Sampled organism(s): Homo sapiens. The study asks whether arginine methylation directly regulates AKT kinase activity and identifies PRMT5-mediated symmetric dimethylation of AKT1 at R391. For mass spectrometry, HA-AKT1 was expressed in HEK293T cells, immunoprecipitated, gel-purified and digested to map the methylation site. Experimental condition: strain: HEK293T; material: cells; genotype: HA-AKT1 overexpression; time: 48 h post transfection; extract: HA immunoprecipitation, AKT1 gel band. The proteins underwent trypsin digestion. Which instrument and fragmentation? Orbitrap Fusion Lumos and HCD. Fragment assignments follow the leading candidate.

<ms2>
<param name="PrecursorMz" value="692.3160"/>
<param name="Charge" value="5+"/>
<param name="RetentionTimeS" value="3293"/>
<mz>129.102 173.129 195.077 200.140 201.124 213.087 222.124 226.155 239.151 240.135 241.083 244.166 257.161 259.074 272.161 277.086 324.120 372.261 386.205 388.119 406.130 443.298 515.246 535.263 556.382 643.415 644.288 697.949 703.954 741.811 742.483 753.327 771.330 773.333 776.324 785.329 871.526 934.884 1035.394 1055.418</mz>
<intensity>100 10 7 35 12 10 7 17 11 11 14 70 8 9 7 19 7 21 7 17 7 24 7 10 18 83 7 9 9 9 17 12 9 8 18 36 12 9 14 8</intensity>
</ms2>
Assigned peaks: y1-H2O (129.10), internal SL-CO (173.13), internal AK (200.14), internal SL (201.12), y2-H2O (226.16), b2-H2O (239.15), b2-NH3 (240.14), y2 (244.17), b2 (257.16), internal EM(+15.99)-H2O (259.07), internal SLA (272.16), internal EM(+15.99) (277.09), y3 (372.26), b3 (386.21), internal EEM(+15.99)-H2O (388.12), internal EEM(+15.99) (406.13), y4 (443.30), b4 (515.25), y5 (556.38), y6 (643.42), b5 (644.29), b12(2+) (741.81), y7 (742.48), b6 (773.33), b21(3+) (776.32), b13(2+) (785.33), y8 (871.53), b16(2+) (934.88), b8 (1035.39), b19-NH3(2+) (1055.42)
Match: KQEEEEM(+15.99)DFRSGSPSDNSGAEEMEVSLAKPK
How sure: 0.99
Precursor mass error: +4.0 ppm
Intensity explained: 87%
Protein: RAC-alpha serine/threonine-protein kinase (AKT1, P31749)
Protein positions: 112-142
Residues whose order the peaks leave open: K1-Q2, M7-D8, F9-G12, P14-D16, N17-E21, E22-M23, P30-K31